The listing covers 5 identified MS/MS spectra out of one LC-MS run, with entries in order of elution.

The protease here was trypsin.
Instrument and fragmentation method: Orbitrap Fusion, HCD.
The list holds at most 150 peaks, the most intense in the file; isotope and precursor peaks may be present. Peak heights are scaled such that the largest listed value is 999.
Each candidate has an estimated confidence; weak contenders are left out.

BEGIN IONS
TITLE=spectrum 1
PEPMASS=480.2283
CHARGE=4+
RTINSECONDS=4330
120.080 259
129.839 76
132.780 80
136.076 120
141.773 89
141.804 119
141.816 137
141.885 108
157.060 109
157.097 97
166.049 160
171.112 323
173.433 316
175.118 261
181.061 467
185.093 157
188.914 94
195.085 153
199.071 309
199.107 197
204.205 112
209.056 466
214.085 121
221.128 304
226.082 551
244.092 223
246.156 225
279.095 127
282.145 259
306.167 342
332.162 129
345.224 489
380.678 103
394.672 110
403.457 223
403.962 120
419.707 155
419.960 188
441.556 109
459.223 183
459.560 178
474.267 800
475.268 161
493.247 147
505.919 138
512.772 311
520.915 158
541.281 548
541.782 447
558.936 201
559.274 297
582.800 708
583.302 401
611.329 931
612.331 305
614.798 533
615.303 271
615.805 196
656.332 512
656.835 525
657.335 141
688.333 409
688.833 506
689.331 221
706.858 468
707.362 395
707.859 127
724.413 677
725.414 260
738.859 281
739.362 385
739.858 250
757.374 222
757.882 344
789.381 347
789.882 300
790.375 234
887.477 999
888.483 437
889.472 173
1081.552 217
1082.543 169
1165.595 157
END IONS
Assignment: ENPTTFM(+15.99)GHYLHEVAR
Match probability: 0.99
Matched peaks: [(120.080, "imm F"), (136.076, "imm Y"), (171.112, "int. VA"), (175.118, "y_1"), (199.107, "int. PT"), (226.082, "b_2-18"), (244.092, "b_2"), (246.156, "y_2"), (306.167, "y_5^2+"), (345.224, "y_3"), (459.223, "y_11^3+"), (459.560, "y_11^3+ isotope"), (474.267, "y_4"), (475.268, "y_4 isotope"), (512.772, "y_8^2+"), (541.281, "y_9^2+"), (541.782, "y_9^2+ isotope"), (558.936, "y_14^3+"), (559.274, "y_14^3+ isotope"), (582.800, "y_10-64^2+"), (583.302, "y_10-64^2+ isotope"), (611.329, "y_5"), (612.331, "y_5 isotope"), (614.798, "y_10^2+"), (615.303, "y_10^2+ isotope"), (615.805, "y_10^2+ 2nd isotope"), (656.332, "y_11-64^2+"), (656.835, "y_11-64^2+ isotope"), (657.335, "y_11-64^2+ 2nd isotope"), (688.333, "y_11^2+"), (688.833, "y_11^2+ isotope"), (689.331, "y_11^2+ 2nd isotope"), (706.858, "y_12-64^2+"), (707.362, "y_12-64^2+ isotope"), (707.859, "y_12-64^2+ 2nd isotope"), (724.413, "y_6"), (725.414, "y_6 isotope"), (738.859, "y_12^2+"), (739.362, "y_12^2+ isotope"), (739.858, "y_12^2+ 2nd isotope"), (789.381, "y_13^2+"), (789.882, "y_13^2+ isotope"), (887.477, "y_7"), (888.483, "y_7 isotope"), (1081.552, "y_9")]

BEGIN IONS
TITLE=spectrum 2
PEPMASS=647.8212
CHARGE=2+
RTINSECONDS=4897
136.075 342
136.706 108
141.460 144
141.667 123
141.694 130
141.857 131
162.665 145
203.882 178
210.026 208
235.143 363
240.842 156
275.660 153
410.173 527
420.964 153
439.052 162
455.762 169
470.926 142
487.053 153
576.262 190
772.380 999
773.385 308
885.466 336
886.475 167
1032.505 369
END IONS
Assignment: YVM(+15.99)LPVADQDK
Match probability: 0.90
Matched peaks: [(136.075, "imm Y"), (235.143, "a_2"), (410.173, "b_3"), (576.262, "y_5"), (772.380, "y_7"), (773.385, "y_7 isotope"), (885.466, "y_8"), (886.475, "y_8 isotope"), (1032.505, "y_9")]

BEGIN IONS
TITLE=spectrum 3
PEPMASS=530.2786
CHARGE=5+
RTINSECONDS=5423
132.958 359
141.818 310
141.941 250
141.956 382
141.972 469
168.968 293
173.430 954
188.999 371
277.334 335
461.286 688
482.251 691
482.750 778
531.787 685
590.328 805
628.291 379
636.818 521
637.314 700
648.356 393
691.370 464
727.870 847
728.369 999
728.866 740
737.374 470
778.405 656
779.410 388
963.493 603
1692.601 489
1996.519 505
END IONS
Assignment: VRYTQVWSHDVTIVANSTEASRK
Match probability: 0.90
Matched peaks: [(461.286, "y_4"), (482.251, "y_9^2+"), (482.750, "y_9^2+ isotope"), (590.328, "y_5"), (628.291, "b_10-17^2+"), (636.818, "b_10^2+"), (637.314, "b_10^2+ isotope"), (648.356, "b_5"), (691.370, "y_6"), (727.870, "b_12-18^2+"), (728.369, "b_12-17^2+"), (728.866, "b_12-17^2+ isotope"), (737.374, "y_14-17^2+"), (778.405, "y_7"), (779.410, "y_7 isotope"), (963.493, "y_9")]

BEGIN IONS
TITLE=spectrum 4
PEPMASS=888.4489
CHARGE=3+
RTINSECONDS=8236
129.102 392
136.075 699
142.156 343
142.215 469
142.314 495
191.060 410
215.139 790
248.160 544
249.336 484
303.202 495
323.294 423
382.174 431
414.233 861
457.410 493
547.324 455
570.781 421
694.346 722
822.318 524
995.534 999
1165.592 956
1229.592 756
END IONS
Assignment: LTAQPAPSPEDLTLSM(+15.99)STIM(+15.99)WLTK
Match probability: 0.90
Matched peaks: [(129.102, "y_1-18"), (215.139, "b_2"), (248.160, "y_2"), (414.233, "b_4"), (547.324, "y_4"), (694.346, "y_5"), (995.534, "y_8"), (1165.592, "y_10-64"), (1229.592, "y_10")]

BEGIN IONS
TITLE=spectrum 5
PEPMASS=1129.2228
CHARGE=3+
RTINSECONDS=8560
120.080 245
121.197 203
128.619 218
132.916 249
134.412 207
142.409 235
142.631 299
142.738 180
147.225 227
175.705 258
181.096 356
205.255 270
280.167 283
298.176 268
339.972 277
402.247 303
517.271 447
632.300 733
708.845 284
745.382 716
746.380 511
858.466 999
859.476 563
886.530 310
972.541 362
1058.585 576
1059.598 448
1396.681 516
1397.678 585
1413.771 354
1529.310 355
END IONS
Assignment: (-17.03)-QKDVDKEFYLFPTVFDENESLLLDDNIR
Match probability: 0.90
Matched peaks: [(120.080, "imm F"), (280.167, "int. PTV-18"), (298.176, "int. PTV"), (402.247, "y_3"), (517.271, "y_4"), (632.300, "y_5"), (745.382, "y_6"), (746.380, "y_6 isotope"), (858.466, "y_7"), (859.476, "y_7 isotope"), (1058.585, "y_9"), (1059.598, "y_9 isotope"), (1396.681, "b_11"), (1397.678, "b_11 isotope")]